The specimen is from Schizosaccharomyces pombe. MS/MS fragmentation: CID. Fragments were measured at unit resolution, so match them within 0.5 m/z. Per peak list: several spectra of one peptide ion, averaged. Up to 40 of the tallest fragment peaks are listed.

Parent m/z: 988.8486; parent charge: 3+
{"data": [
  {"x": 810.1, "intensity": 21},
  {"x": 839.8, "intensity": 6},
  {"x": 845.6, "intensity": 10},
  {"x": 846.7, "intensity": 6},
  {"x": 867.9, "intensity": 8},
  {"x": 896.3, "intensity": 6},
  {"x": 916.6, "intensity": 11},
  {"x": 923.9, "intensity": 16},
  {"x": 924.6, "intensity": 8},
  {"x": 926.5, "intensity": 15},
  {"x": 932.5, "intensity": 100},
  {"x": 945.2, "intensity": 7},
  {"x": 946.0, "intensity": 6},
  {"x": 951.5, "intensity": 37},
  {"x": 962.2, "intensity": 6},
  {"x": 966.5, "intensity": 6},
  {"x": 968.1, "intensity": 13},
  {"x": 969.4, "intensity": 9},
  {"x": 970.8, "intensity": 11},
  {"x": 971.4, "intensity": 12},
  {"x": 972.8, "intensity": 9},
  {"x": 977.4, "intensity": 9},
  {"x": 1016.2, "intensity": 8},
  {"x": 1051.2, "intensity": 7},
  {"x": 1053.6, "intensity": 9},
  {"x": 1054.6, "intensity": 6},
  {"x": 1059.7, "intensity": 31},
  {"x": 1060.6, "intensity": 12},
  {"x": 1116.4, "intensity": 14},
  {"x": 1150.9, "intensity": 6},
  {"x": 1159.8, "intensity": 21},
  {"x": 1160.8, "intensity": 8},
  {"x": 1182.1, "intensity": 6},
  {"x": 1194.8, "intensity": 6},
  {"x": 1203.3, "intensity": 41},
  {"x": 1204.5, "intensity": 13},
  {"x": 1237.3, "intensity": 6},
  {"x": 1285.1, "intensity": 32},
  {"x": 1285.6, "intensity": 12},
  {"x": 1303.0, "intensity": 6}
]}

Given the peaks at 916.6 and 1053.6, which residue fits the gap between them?
Subtraction gives 137.0, which matches the residue mass of histidine (H) (137.1).

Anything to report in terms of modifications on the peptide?
No.

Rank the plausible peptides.
- LGPEYSSLSAILDHSNNIHAEILETIK	99%

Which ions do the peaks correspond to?
y7 at 845.6 | y8 at 916.6 | y9 at 1053.6 | y14(2+) at 810.1 | y15(2+) at 867.9 | y16(2+) at 923.9 | y19(2+) at 1059.7 | y21(2+) at 1159.8 | y22(2+) at 1203.3 | y23(2+) at 1285.1 | y25(3+) at 932.5 | y26(3+) at 951.5 | y7 M+1 at 846.7 | y9 M+1 at 1054.6

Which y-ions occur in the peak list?
y7, y8, y9, y14, y15, y16, y19, y21, y22, y23, y25 and y26.